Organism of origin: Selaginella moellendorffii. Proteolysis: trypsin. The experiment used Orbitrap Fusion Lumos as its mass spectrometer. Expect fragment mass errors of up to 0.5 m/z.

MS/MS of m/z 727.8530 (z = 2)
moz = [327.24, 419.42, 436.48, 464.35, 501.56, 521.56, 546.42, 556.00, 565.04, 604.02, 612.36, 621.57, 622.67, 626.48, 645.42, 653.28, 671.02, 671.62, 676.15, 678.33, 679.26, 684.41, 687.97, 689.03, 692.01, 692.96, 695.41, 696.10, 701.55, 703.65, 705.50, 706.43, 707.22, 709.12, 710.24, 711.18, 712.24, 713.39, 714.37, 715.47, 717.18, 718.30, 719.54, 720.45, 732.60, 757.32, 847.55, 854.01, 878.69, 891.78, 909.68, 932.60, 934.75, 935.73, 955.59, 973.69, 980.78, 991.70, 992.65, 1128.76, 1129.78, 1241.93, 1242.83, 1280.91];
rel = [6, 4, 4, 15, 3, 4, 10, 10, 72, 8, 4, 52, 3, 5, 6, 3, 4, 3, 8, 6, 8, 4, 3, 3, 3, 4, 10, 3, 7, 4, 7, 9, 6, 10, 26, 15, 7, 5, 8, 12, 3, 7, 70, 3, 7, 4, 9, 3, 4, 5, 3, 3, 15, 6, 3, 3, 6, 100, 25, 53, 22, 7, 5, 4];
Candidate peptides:
1. NVIHGSDSVANGER - 99%
Modifications: none
Mass error: +0.3 ppm
Explained intensity: 62%
Backbone bonds with an ion: 11 of 13
Observed mass: 1453.691 Da
Peak assignments: 546.42 is y5; 645.42 is y6; 732.60 is y7; 847.55 is y8; 934.75 is y9; 991.70 is y10; 1128.76 is y11; 565.04 is y11++; 621.57 is y12++; 671.02 is y13++; 327.24 is b3; 464.35 is b4; 521.56 is b5; 909.68 is b9; 980.78 is b10; 1280.91 is b13; 715.47 is y7-NH3; 973.69 is y10-H2O; 556.00 is y11-H2O++; 705.50 is b7-H2O; 706.43 is b7-NH3; 436.48 is a4; 935.73 is y9 M+1; 992.65 is y10 M+1; 1129.78 is y11 M+1